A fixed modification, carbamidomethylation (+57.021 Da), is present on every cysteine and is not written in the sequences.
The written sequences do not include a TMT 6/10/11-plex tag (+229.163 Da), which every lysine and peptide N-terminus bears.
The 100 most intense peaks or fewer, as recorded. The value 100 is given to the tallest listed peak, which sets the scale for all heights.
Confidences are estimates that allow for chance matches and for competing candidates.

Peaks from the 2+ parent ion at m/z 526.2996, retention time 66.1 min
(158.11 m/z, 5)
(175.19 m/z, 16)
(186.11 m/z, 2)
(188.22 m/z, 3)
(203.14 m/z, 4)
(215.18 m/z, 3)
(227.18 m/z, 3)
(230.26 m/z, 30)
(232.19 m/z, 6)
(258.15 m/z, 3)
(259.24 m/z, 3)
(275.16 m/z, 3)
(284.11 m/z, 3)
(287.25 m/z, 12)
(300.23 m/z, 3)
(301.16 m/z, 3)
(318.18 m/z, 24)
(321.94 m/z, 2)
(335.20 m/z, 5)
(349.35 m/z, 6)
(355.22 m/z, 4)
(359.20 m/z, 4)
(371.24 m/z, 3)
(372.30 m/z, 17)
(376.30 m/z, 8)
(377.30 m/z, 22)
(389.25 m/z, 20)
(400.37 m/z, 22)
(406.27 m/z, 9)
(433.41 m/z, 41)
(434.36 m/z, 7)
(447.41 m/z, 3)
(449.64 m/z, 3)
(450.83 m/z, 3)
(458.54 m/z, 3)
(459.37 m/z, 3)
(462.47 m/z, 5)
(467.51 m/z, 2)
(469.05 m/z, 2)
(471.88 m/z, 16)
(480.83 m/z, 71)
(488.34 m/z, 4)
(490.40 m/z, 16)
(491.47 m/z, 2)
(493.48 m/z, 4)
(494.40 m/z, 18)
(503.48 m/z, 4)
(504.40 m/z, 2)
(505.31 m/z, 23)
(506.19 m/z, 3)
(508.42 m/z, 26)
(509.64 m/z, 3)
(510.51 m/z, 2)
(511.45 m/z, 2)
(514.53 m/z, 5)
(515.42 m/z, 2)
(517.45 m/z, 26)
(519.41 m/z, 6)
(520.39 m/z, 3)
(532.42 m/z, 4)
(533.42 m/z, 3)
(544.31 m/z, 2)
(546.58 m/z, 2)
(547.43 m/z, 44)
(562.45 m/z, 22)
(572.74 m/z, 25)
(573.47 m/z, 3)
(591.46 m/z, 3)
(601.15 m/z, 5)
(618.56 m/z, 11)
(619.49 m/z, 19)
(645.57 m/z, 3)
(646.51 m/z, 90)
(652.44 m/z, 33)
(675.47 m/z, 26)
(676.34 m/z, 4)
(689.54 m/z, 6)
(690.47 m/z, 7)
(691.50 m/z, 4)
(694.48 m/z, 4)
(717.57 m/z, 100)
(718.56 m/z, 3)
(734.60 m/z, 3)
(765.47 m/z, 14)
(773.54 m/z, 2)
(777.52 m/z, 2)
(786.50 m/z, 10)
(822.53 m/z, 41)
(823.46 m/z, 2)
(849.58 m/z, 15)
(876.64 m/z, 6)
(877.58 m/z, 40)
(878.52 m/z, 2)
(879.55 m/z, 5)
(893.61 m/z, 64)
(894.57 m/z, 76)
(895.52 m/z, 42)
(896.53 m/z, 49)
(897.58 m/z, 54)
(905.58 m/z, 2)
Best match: GLFVACR, 99%
Chemical formula: C44[13C]4H79N12[15N]O11S; Mass error: -0.1 ppm; Backbone bonds with an ion: 6 of 6; Protein's organism: Homo sapiens
Marked peaks:
- b5, 717.57
- b4, 646.51
- b3, 547.43
- b6, 877.58
- y5, 652.44
- precursor-H2O²⁺, 517.45
- y2-NH3, 318.18
- y4, 505.31
- b2, 400.37
- y3-NH3, 389.25
- a2, 372.30
- y1, 175.19
- a6, 849.58
- y6, 765.47
- b1, 287.25
- y3, 406.27
- a3, 519.41
- a5, 689.54
- y2, 335.20
- y4-NH3, 488.34
- b5 13C, 718.56
- y4 13C, 506.19
- a1, 259.24
- b6 13C, 878.52

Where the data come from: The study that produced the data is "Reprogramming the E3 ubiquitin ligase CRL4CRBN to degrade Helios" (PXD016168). Sample organism: Homo sapiens. Experimental condition: run type: fraction series; strain: Jurkat; material: cells; health: T-cell acute lymphoblastic leukemia cell line; time: 4 hours; tmt channels: vehicle (DMSO) x3, ALV1 1 µM, ALV2 1 µM; fraction: 19. Protease: trypsin. The peptide ions were fragmented by CID; the mass spectrometer was Orbitrap Fusion Lumos. Expect fragment mass errors of up to 0.5 m/z.